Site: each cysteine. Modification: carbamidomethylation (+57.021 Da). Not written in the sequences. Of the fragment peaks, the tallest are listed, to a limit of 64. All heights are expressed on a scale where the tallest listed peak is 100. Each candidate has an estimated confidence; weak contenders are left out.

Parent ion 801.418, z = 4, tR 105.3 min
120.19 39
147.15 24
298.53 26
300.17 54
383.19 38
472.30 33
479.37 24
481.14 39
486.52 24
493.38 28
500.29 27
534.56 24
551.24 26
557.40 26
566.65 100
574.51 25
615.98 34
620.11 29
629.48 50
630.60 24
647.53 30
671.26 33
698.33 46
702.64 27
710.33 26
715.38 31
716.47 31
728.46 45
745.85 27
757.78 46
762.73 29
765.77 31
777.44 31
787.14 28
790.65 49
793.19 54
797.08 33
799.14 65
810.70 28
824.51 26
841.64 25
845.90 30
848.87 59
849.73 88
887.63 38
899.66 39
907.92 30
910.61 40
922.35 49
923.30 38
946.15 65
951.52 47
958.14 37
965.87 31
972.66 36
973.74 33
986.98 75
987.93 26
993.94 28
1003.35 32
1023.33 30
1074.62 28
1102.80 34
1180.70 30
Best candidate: FGLPVLAFVDTAGAFPGIEAEERGQAEAIAR [probable, 90%]
Modified residues: none
Elemental formula: C145H224N38O44
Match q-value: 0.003
From protein: Acetyl-coenzyme A carboxylase carboxyl transferase subunit alpha (accA, A0A1S1P006)
Protein's organism: Methylorubrum extorquens
Neutral mass: 3201.643 Da
Stretches of unproven order: F1-A7, V9-A12, P16-I18, E19-E22, R23-R31
Fragment annotation:
imm F 120.19
y9 2+ 486.52
y16 3+ 566.65
b7 698.33
y21 3+ or y13 2+ 715.38
y23 3+ 787.14
precursor-H2O 4+ 797.08
y16 2+ 848.87
b18 2+ 887.63
y17 2+ 922.35
y18 2+ 958.14
y19 2+ 986.98

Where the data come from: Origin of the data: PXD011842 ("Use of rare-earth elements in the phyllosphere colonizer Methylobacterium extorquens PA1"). The sample comes from Methylorubrum extorquens PA1. Digestion: trypsin. Instrument = Orbitrap Fusion; fragmentation = HCD. Fragments were measured at unit resolution, so match them within 0.5 m/z.